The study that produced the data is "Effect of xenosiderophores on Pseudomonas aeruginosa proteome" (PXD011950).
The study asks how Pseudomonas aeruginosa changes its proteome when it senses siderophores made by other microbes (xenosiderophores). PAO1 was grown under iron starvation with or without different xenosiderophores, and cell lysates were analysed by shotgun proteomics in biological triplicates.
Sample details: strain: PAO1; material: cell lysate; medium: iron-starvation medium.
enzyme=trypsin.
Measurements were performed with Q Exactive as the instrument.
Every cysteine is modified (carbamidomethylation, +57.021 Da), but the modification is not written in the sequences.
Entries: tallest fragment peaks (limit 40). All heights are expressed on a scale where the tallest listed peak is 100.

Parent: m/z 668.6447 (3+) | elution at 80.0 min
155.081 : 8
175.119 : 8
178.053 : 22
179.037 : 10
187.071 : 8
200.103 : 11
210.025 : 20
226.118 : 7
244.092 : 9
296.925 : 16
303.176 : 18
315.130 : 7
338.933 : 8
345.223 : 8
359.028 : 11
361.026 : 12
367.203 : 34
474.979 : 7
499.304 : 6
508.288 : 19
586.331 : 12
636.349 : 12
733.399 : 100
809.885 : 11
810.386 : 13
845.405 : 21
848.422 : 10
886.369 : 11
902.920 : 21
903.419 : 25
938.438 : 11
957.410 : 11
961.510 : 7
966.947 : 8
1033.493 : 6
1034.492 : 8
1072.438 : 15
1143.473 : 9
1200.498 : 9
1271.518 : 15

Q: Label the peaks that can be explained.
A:
| m/z | ion |
|---|---|
| 175.119 | y1 |
| 345.223 | y3 |
| 508.288 | y4 |
| 636.349 | y5 |
| 733.399 | y6 |
| 367.203 | y6^2+ |
| 848.422 | y7 |
| 961.510 | y8 |
| 809.885 | y13^2+ |
| 845.405 | y14^2+ |
| 902.920 | y15^2+ |
| 938.438 | y16^2+ |
| 966.947 | y17^2+ |
| 200.103 | b3 |
| 315.130 | b4 |
| 187.071 | internal AD |
| 226.118 | internal PQ |
| 244.092 | internal GAD |
| 810.386 | y13^2+ iso1 |
| 903.419 | y15^2+ iso1 |

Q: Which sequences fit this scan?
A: AGADACRPEDLDPQYGLR
Estimated confidence: 99%
Alternatives: none in contention

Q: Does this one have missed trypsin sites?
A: Zero.